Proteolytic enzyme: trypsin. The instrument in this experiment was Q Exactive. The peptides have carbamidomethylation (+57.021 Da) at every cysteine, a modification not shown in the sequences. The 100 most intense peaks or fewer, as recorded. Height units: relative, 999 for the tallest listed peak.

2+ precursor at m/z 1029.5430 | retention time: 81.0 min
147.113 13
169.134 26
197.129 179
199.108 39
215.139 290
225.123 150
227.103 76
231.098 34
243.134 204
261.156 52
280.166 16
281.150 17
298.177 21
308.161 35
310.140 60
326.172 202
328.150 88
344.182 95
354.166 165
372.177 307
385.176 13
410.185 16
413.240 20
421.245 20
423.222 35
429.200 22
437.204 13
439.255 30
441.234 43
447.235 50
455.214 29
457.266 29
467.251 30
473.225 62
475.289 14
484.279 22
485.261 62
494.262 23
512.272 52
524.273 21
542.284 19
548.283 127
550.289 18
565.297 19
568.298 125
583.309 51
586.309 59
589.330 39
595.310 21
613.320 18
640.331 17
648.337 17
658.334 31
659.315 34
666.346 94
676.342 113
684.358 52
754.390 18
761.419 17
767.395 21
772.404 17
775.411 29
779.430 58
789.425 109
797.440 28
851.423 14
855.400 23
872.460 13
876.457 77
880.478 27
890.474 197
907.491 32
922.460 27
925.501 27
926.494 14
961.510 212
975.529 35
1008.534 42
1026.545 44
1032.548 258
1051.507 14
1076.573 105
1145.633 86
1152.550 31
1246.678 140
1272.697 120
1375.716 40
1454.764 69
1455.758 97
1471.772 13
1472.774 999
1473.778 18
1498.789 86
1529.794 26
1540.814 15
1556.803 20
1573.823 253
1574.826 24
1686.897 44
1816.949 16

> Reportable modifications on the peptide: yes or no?
No reportable modification.

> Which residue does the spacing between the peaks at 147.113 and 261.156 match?
With a residue mass of 114.043, asparagine (N) matches the gap of 114.043.

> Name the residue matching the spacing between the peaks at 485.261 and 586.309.
With a residue mass of 101.048, threonine (T) matches the gap of 101.048.

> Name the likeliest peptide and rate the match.
EIEITPETLAATLQTWNK
Match confidence: very strong

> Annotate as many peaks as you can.
147.113 [y1], 199.108 [TP internal], 215.139 [a2], 225.123 [b2-H2O], 227.103 [PE internal], 231.098 [ET internal], 243.134 [b2], 261.156 [y2], 310.140 [TPE-H2O internal], 328.150 [TPE internal], 344.182 [a3], 354.166 [b3-H2O], 372.177 [b3], 429.200 [TPET internal], 441.234 [EITP internal], 447.235 [y3], 457.266 [a4], 467.251 [b4-H2O], 485.261 [b4], 512.272 [PETLA internal], 548.283 [y4], 568.298 [b5-H2O], 583.309 [PETLAA internal], 586.309 [b5], 658.334 [y5-H2O], 659.315 [y5-NH3], 676.342 [y5], 772.404 [y6-NH3], 789.425 [y6], 872.460 [y7-H2O], 890.474 [y7], 961.510 [y8], 1008.534 [b9-H2O], 1026.545 [b9], 1032.548 [y9], 1145.633 [y10], 1246.678 [y11], 1375.716 [y12], 1454.764 [y13-H2O], 1455.758 [y13-NH3], 1472.774 [y13], 1473.778 [y13 iso1], 1556.803 [y14-NH3], 1573.823 [y14], 1574.826 [y14 iso1], 1686.897 [y15]

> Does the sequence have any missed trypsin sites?
No, none.

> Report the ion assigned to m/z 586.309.
The m/z 586.309 peak is b5, meaning the first 5 residues (EIEIT), charge 1+.

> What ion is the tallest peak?
m/z 1472.774, ion y13, the last 13 residues (PETLAATLQTWNK), charge 1+.

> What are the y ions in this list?
y1, y2, y3, y4, y5, y6, y7, y8, y9, y10, y11, y12, y13, y14 and y15.